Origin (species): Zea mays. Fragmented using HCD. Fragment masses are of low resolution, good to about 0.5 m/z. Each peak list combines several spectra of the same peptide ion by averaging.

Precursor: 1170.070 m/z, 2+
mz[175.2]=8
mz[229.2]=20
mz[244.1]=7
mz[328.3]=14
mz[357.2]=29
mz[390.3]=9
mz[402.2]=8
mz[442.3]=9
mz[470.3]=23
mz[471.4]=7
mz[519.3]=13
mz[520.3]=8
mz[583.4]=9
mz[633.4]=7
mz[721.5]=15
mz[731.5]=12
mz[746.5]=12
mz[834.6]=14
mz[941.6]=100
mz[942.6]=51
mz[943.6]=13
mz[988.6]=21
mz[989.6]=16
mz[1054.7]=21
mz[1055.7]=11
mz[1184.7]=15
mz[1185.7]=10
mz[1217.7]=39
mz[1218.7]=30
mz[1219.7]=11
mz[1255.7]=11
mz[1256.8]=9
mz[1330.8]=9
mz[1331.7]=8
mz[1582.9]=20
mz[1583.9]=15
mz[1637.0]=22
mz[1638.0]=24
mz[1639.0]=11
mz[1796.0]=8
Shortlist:
1. VEVISNDPSGC[Carbamidomethyl]TFVLGFDNLR, 90%
PTMs: carbamidomethylation on C11; Theoretical neutral mass: 2338.1263 Da; Cleavages seen: 8 of 20; Stretches of unproven order: V1-E2, I4-D7, P8-S9, G10-V14, G16-D18, N19-L20
Identified fragments: 175.2 y1, 229.2 b2, 328.3 b3, 402.2 y3, 721.5 y6, 834.6 y7, 941.6 b9, 942.6 b9 isotope, 1582.9 y14, 1583.9 y14 isotope